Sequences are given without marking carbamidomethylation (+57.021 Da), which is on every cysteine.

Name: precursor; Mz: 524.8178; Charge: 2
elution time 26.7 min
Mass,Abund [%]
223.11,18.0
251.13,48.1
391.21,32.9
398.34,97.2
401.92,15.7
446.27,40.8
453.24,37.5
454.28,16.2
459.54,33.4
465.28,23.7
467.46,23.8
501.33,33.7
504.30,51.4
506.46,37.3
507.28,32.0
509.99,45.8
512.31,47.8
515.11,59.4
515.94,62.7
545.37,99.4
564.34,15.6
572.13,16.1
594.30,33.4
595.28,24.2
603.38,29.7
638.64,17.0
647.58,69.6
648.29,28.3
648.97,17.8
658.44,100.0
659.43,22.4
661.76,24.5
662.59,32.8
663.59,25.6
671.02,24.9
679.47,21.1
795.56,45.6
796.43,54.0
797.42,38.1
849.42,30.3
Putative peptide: GPVHLVALSR 90%
Mods: none
Elemental formula: C47H81N15O12
Theoretical neutral mass: 1047.6189 Da
Precursor mass error: +2.0 ppm
Bonds covered: 4 of 9
Order taken from the database: G1-V3, A7-R10
Assigned peaks:
| m/z | ion |
|---|---|
| 446.27 | y4 |
| 545.37 | y5 |
| 658.44 | y6 |
| 795.56 | y7 |
| 398.34 | y7++ |
| 391.21 | b4 |
| 504.30 | b5 |
| 603.38 | b6 |
| 515.94 | precursor-H2O++ |
| 659.43 | y6 M+1 |

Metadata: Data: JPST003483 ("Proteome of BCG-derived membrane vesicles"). Sample source (organism): Mycobacterium tuberculosis variant bovis BCG. The digestion used trypsin. Acquisition was done on LTQ Orbitrap Velos Pro. Fragment m/z values are accurate only to about 0.5.